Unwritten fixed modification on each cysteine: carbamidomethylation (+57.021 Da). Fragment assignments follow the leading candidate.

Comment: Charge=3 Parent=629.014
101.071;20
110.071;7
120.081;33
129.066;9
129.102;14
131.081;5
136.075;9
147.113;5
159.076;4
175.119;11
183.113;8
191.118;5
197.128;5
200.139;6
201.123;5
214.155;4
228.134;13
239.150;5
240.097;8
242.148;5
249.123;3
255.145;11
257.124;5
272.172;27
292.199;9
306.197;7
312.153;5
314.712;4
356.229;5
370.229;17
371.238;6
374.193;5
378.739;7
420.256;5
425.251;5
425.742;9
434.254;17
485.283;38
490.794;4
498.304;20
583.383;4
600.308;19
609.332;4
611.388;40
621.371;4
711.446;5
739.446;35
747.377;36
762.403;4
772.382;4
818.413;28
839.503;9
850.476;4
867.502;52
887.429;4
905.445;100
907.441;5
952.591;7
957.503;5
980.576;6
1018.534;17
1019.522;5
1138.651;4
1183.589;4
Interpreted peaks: 175.12 y1 +R; 272.17 y2 +P; 371.24 y3 +V; 485.28 y4 +N; 600.31 y5 +D; 747.38 y6 +F; 374.19 y6^2+; 818.41 y7 +A; 905.45 y8 +S; 1018.53 y9 +I; 498.30 b4; 611.39 b5 +L; 306.20 b5^2+; 739.45 b6 +Q; 370.23 b6^2+; 867.50 b7 +Q; 434.25 b7^2+; 980.58 b8 +I; 490.79 b8^2+; 1138.65 b10 +SA; 255.15 y2-NH3; 887.43 y8-H2O; 239.15 b2-NH3; 120.08 b2-NH3^2+; 850.48 b7-NH3; 425.25 b7-H2O^2+; 425.74 b7-NH3^2+; 711.45 a6; 839.50 a7; 952.59 a8; 131.08 int SA-CO; 159.08 int SA; 183.11 int IS-H2O; 197.13 int VP; 201.12 int IS; 214.16 int LQ-CO; 242.15 int LQ; 257.12 int QQ; 101.07 Q immonium
Top candidate: VRELLQQISAFDNVPR
Probability: 99%
PTMs: none; Theoretical neutral mass: 1884.0217 Da; Matched intensity: 81%; Backbone bonds with an ion: 12 of 15; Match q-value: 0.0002; Species: Mus musculus; Observed mass: 1884.020 Da; Order taken from the database: V1-L4

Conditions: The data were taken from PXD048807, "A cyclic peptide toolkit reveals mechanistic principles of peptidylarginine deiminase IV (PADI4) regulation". The sample under study is from Mus musculus. Conditions of this sample: strain: E14 mouse embryonic stem cells; material: cell lysate; genotype: stable expression of human PADI4; extract: cyclic peptide pull-down. Protease used: trypsin. The spectra come from Q Exactive, and fragmentation was by HCD.